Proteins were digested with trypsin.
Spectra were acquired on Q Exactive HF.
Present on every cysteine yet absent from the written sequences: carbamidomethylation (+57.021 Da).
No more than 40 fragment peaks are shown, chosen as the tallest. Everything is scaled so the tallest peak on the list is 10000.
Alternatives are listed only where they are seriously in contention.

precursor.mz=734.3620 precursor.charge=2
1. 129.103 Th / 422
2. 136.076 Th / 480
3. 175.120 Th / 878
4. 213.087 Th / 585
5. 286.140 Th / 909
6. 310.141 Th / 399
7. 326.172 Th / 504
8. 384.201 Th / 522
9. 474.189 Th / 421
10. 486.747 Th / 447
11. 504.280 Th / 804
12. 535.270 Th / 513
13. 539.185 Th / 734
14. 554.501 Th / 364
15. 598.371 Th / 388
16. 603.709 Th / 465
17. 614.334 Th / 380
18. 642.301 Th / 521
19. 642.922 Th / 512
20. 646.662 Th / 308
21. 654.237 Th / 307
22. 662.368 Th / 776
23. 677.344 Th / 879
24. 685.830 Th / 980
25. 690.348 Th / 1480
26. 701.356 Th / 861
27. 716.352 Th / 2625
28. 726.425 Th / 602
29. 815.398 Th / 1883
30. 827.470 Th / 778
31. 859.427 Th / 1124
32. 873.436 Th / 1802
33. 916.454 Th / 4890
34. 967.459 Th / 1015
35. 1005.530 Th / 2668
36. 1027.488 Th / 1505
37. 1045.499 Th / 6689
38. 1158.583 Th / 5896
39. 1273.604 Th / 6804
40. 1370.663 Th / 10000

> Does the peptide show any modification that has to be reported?
No modifications to list.

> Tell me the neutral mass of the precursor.
1466.709 Da, the result of (m/z minus 1.00728) times 2.

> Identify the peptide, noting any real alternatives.
  PPDLETNSLYYR: 0.99

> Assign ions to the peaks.
  175.120 y1
  614.334 y4
  701.356 y5
  815.398 y6
  916.454 y7
  1045.499 y8
  1158.583 y9
  1273.604 y10
  1370.663 y11
  685.830 y11++
  310.141 b3
  967.459 b9
  1027.488 y8-H2O
  213.087 int(PD)
  326.172 int(PDL)
  136.076 immonium Y